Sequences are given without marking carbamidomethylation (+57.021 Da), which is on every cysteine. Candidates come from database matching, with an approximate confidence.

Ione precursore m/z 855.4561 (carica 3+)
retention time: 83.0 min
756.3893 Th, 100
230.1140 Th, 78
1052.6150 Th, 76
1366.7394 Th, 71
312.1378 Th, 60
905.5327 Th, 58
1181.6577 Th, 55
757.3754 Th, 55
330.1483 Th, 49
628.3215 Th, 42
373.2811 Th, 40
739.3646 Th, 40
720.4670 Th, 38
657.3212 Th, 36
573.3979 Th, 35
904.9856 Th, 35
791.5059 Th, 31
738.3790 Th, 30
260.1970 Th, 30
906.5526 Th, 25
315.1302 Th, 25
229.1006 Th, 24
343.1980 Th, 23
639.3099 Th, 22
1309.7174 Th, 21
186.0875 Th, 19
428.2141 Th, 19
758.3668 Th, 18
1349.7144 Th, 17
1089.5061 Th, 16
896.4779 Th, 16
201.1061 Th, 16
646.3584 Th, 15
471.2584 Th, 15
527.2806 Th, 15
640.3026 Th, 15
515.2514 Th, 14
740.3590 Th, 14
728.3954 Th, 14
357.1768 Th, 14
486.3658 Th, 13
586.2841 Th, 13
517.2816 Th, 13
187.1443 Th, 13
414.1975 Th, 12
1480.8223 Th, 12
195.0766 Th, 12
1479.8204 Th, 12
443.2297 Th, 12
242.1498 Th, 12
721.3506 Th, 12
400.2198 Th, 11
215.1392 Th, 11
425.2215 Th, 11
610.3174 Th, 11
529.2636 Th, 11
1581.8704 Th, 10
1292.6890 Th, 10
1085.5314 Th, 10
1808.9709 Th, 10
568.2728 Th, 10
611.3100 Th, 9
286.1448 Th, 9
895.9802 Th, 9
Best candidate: TQLQDAVPMTLGQEFNAFSILLK - 0.99
Modifications: none | Formula: C116H186N28O35S | Mass error: +4.2 ppm | Share of listed intensity explained: 82% | Cleavages seen: 17 of 22 | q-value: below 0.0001 | Protein match: Aspartate ammonia-lyase (aspA, A0A6L9JN08) | Position in protein: 190-212 | Observed mass: 2563.346 Da | Stretches of unproven order: T1-Q2, P8-T10, F15-N16, L22-K23
Peak identities: y2 (260.1970), y3 (373.2811), y3(2+) (187.1443), y4 (486.3658), y5 (573.3979), y6 (720.4670), y7 (791.5059), y9 (1052.6150), y10 (1181.6577), y11 (1309.7174), y12 (1366.7394), y13 (1479.8204), y16 (1808.9709), y16(2+) (904.9856), b2 (230.1140), b3 (343.1980), b4 (471.2584), b5 (586.2841), b6 (657.3212), b7 (756.3893), b10 (1085.5314), y11-NH3 (1292.6890), y11-H2O(2+) (646.3584), y12-NH3 (1349.7144), y16-H2O(2+) (895.9802), y16-NH3(2+) (896.4779), b5-H2O (568.2728), b6-H2O (639.3099), b7-H2O (738.3790), b7-NH3 (739.3646), a7 (728.3954), internal GQ (186.0875), internal PM-CO (201.1061), internal TL (215.1392), internal PM (229.1006), internal QL (242.1498), internal DAV (286.1448), internal PMT-H2O (312.1378), internal QDA (315.1302), internal PMT (330.1483), internal LQD (357.1768), internal TLGQ (400.2198), internal QDAV (414.1975), internal LQDA (428.2141), internal PMTL (443.2297), internal PMTLGQ (628.3215), b6-H2O+i (640.3026), b7-NH3+i (740.3590), y13+i (1480.8223)

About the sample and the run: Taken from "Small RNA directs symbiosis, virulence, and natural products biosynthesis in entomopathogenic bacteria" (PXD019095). Sample species: Photorhabdus laumondii. Protease for the digest: trypsin. Analysis was carried out on Q Exactive.